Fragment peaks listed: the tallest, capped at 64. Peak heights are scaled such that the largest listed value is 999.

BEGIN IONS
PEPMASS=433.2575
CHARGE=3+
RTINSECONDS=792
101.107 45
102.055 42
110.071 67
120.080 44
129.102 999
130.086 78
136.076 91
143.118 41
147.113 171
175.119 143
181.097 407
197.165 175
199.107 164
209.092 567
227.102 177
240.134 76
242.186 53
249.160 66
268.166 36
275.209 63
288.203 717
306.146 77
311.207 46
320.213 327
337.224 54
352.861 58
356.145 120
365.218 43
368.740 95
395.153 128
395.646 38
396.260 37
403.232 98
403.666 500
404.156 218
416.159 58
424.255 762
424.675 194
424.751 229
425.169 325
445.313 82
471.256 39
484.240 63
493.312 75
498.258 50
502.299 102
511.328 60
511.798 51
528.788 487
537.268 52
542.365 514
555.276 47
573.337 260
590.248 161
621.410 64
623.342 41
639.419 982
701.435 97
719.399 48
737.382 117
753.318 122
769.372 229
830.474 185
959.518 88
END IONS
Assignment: KIPEEKAVDIR (highly likely, 90%)
PTMs: none
Chemical formula: C57H100N16O18
Monoisotopic mass: 1296.7402 Da
Share of listed intensity explained: 21%
Backbone bonds with an ion: 9 of 10
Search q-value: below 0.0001
Source protein: Alpha-1,3-galactosidase A (glaA, B2UL12)
Organism: Akkermansia muciniphila
Peaks accounted for:
a1	101.107
immonium E	102.055
y1	175.119
b2	242.186
y2	288.203
y9^3	352.861
y3	403.232
y8-H2O^2	471.256
y4	502.299
y9^2	528.788
y5	573.337
y6	701.435
y7	830.474
y8	959.518

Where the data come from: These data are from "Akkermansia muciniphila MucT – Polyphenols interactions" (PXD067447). Sample from Akkermansia muciniphila ATCC BAA-835. Conditions of this sample: strain: MucT (ATCC BAA-835); material: cells; medium: basal medium; treatment: vehicle control; time: 21 h. The digesting enzyme was trypsin. Measured on Orbitrap Exploris 480 (HCD).